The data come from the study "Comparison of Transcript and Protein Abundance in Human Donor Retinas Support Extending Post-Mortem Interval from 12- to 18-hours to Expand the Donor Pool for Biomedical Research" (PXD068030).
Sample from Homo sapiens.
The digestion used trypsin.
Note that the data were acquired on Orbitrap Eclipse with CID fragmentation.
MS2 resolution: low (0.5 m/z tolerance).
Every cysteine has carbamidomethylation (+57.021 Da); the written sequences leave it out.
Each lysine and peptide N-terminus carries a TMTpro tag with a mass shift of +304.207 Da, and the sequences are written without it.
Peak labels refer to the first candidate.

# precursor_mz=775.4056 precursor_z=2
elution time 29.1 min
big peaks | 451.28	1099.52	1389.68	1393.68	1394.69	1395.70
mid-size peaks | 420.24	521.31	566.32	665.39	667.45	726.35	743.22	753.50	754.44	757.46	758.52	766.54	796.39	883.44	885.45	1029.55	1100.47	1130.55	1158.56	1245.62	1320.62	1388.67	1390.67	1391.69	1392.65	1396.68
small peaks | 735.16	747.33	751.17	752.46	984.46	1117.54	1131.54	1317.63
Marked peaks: y1 +K (451.28), y2 +D (566.32), y3 +T (667.45), y4 +S (754.44), y5 +M (885.45), y7 +GS (1029.55), y8 +E (1158.56), b2 +SE (521.31), b4 +GS (665.39), b5 +M (796.39), b6 +S (883.44), b7 +T (984.46), b8 +D (1099.52), prec-H2O(2+) (766.54), b8 iso1 (1100.47)
Proposed sequence: SEGSMSTDK (0.99)
Modified residues: only the fixed ones; Elemental formula: C51[13C]14H110N12[15N]4O24S; Calculated monoisotopic mass: 1548.7951 Da; Precursor error: +1.0 ppm; Bond coverage: 7 of 8; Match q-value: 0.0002; Source protein: SAFB-like transcription modulator (SLTM, Q9NWH9); Taxon: Homo sapiens; Order not fixed by the main ion series: G3-S4